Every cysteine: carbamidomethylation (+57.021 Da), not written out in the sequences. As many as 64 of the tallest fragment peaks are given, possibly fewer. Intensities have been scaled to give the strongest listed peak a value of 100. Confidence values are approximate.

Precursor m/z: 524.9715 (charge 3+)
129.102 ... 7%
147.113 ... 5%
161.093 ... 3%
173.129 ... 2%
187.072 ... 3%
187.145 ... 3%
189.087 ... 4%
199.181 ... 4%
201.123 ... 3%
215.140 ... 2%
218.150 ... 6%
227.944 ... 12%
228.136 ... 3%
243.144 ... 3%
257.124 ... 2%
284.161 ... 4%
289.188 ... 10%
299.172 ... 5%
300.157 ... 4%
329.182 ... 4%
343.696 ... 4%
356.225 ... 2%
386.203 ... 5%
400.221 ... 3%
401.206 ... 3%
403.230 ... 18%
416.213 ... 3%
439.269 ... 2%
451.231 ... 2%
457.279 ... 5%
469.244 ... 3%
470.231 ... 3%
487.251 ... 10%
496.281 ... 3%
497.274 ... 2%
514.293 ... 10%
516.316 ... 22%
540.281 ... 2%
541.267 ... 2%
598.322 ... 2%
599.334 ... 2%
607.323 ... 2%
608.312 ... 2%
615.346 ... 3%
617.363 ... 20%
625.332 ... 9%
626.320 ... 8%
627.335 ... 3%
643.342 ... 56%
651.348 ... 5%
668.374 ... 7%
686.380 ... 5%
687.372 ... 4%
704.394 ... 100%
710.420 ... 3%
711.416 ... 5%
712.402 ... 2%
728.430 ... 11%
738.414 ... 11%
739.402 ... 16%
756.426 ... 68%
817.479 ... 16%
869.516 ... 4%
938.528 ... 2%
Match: KNTLGELISTLNAAK
Posterior probability: 99%
Runners-up: none in contention
PTMs: none | Calculated monoisotopic mass: 1571.8883 Da | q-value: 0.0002 | Source protein: Triosephosphate isomerase (Tpi1, A0AAX6QB31) | Measured neutral mass: 1571.893 Da | Order not shown by the fragments: K1-N2, T3-L4, G5-E6
Peak labels: 129.102 is y1-H2O | 147.113 is y1 | 161.093 is internal ST-CO | 187.072 is internal GE | 187.145 is internal TL-CO | 189.087 is internal ST | 201.123 is y2-NH3 | 215.140 is internal TL | 218.150 is y2 | 228.136 is internal LN | 243.144 is b2 | 257.124 is internal NAA | 289.188 is y3 | 299.172 is internal LNA | 300.157 is internal LGE | 329.182 is internal NTL | 343.696 is y7-H2O++ | 386.203 is y4-NH3 | 400.221 is internal TLNA | 401.206 is internal TLGE | 403.230 is y4 | 416.213 is internal STLN | 439.269 is b4-H2O | 457.279 is b4 | 497.274 is b5-NH3 | 516.316 is y5 | 615.346 is a6 | 617.363 is y6 | 625.332 is b6-H2O | 626.320 is b6-NH3 | 643.342 is b6 | 686.380 is y7-H2O | 687.372 is y7-NH3 | 704.394 is y7 | 728.430 is a7 | 738.414 is b7-H2O | 739.402 is b7-NH3 | 756.426 is b7 | 817.479 is y8 | 869.516 is b8 | 938.528 is b9-H2O

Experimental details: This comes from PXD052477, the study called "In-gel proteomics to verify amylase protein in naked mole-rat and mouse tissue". Organisms in this study: Mus musculus and Heterocephalus glaber. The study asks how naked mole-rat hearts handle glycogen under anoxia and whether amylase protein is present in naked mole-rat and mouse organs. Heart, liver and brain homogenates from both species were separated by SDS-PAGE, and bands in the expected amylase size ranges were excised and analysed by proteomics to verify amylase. Recorded for this sample: extract: in-gel tryptic digest. The digest was prepared with trypsin. Fragmentation by HCD; spectra measured on Orbitrap Exploris 480.